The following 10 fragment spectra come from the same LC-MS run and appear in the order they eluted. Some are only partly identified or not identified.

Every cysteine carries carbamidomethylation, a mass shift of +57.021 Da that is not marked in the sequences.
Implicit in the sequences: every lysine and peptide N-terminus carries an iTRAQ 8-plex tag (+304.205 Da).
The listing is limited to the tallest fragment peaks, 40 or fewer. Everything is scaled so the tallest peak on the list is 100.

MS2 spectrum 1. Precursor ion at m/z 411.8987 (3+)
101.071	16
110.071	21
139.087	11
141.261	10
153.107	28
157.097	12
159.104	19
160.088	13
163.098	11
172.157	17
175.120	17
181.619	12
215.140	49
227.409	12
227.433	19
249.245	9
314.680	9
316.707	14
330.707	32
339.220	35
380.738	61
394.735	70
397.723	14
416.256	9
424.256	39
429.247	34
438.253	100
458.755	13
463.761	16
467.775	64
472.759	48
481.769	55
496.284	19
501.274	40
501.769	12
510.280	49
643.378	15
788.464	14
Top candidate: RAQQSSGPV
Conf.: 0.75
Interpreted peaks: immonium Q = 101.071, y2 = 215.140, b3²⁺ = 330.707, b4²⁺ = 394.735, b5-H2O²⁺ = 429.247, b5²⁺ = 438.253, b6-H2O²⁺ = 472.759, b6²⁺ = 481.769, b7-H2O²⁺ = 501.274, b7-NH3²⁺ = 501.769, b7²⁺ = 510.280, b3-NH3 = 643.378, b4 = 788.464

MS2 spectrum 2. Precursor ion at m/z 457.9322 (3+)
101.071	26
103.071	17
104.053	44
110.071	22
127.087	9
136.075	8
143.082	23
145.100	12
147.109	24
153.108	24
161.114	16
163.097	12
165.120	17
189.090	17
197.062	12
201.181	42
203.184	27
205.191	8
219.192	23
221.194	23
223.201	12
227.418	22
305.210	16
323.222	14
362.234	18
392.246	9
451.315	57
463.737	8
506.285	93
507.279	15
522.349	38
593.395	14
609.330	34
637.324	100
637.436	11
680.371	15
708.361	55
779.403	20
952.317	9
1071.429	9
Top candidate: SGGMAAAAK
Conf.: 0.98
Mods: only the fixed ones
Protein match: General transcription factor 3C polypeptide 6 (GTF3C6, A0A8C2RE44)
Position in protein: 17-25
Stretches of unproven order: none
Interpreted peaks: immonium M = 104.053, int(AA) = 143.082, whole tag = 305.210, b1 = 392.246, y1 = 451.315, b3 = 506.285, y2 = 522.349, y3 = 593.395, a4 = 609.330, b4 = 637.324, a5 = 680.371, b5 = 708.361, b6 = 779.403

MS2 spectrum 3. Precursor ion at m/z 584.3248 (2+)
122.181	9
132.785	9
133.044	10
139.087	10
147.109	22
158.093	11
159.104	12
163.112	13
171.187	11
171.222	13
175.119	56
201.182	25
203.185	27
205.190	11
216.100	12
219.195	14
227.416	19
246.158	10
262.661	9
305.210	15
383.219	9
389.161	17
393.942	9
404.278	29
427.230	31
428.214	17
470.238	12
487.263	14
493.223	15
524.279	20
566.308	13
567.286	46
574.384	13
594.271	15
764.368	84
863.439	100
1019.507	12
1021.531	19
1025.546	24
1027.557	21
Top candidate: VGLTSCAR
Conf.: 0.65
Interpreted peaks: immonium C(cam) = 133.044, y1-NH3 = 158.093, y1 = 175.119, y2 = 246.158, whole tag = 305.210, y3-NH3 = 389.161, b1 = 404.278, y4 = 493.223, b3 = 574.384, y5 = 594.271, y7 = 764.368

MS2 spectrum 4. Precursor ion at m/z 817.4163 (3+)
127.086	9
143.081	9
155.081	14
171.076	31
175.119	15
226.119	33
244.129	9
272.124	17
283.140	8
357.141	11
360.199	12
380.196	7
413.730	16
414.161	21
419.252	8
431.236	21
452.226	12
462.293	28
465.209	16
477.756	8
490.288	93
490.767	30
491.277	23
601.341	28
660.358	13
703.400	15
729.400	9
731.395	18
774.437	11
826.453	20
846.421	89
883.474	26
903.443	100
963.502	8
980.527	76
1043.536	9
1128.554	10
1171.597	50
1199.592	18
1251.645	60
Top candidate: no confident match

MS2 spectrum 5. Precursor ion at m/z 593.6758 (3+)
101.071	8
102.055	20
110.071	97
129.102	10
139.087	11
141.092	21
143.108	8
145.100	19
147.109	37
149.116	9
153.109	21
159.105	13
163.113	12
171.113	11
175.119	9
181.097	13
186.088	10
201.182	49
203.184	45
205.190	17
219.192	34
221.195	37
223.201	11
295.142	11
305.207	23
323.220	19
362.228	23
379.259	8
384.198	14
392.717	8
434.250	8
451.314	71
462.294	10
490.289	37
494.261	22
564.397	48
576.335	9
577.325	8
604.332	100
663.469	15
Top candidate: EFYRSEVIK
Conf.: 0.80
Interpreted peaks: immonium E = 102.055, whole tag = 305.207, b1 = 434.250, y1 = 451.314, b5²⁺ = 494.261, y2 = 564.397, y3 = 663.469

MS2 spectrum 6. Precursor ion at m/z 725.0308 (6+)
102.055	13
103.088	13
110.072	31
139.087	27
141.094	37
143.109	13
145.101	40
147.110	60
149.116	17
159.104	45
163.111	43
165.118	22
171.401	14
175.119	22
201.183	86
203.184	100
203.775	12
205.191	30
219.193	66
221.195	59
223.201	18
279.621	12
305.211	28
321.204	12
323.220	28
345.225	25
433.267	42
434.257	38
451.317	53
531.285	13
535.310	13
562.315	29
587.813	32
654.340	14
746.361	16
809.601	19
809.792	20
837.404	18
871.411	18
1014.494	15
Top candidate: none found

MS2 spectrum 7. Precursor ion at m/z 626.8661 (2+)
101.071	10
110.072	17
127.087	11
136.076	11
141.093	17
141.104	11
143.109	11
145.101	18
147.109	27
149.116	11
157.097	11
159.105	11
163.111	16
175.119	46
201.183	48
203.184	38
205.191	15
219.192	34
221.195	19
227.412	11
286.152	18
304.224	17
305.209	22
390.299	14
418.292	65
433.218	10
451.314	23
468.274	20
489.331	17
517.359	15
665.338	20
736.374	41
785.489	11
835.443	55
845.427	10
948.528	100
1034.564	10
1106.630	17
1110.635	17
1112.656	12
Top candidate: LVAAGSFQR
Conf.: 0.75
Interpreted peaks: immonium Q = 101.071, y1 = 175.119, y2-NH3 = 286.152, a1 = 390.299, b1 = 418.292, y3-NH3 = 433.218, b2 = 517.359, y6 = 665.338, y7 = 736.374, b6-H2O = 785.489, y8 = 835.443

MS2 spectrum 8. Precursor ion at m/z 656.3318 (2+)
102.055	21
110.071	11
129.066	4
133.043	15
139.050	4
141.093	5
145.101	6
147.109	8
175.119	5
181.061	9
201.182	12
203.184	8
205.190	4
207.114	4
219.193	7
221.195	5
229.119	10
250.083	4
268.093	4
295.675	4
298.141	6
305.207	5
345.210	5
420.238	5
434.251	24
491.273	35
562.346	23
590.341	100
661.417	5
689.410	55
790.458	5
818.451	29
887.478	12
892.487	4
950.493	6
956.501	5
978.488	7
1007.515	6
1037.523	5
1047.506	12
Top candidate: not identified

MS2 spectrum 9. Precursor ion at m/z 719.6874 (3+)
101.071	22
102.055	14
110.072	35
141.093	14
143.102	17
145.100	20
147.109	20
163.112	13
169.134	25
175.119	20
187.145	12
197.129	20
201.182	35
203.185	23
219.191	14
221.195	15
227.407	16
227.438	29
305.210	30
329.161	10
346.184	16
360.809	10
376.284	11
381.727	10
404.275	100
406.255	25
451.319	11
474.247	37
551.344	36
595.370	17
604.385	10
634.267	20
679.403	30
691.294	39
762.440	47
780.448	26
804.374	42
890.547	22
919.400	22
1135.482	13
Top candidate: not identified

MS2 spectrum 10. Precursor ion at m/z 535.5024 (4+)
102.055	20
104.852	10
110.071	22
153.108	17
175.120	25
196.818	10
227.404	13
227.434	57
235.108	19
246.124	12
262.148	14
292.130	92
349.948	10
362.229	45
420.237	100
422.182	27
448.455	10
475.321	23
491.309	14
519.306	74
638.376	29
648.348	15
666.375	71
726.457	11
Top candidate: not identified

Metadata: Sample species: Capra hircus. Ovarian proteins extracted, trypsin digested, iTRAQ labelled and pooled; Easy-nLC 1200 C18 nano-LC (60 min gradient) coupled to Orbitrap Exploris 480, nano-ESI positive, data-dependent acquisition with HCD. Conditions of this sample: strain: Anhui white goat; material: ovary; itraq mix: prepubertal and pubertal ovaries. The digest was prepared with trypsin.